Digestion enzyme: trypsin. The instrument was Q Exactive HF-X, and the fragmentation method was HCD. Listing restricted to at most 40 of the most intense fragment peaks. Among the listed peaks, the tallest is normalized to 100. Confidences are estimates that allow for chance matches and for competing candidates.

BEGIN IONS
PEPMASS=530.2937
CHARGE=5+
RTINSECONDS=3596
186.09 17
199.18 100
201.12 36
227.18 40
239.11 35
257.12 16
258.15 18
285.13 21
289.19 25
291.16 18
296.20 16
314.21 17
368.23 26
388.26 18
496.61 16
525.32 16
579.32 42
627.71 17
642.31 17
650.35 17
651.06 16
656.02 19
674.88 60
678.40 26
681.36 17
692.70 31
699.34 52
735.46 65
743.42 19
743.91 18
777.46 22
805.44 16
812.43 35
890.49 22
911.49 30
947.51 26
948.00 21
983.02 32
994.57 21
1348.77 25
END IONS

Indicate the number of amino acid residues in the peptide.
Residue count: 25.

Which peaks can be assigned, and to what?
mz,ion
289.19,y3
388.26,y4
525.32,y5
735.46,y7
368.23,y7++
994.57,y10
1348.77,y13
674.88,y13++
743.42,y14++
890.49,y16++
947.51,y17++
983.02,y18++
227.18,b2
314.21,b3
650.35,b12++
201.12,y2-NH3
296.20,b3-H2O
948.00,b18-H2O++
199.18,a2
186.09,int(AN)
257.12,int(GAQ)
258.15,int(EK)
285.13,int(FH)

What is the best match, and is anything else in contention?
LLSLGAQANFFHPEKGTTPLHVAAK
Confidence: 99%

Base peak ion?
The annotation at m/z 199.18 is a2, which stands for the first 2 residues (LL), charge 1+, minus CO.

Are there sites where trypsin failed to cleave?
The chain stayed uncut after K15, which makes 1.

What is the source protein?
ARF GTPase-activating protein GIT1 (Git1, Q68FF6), residues 152 to 176.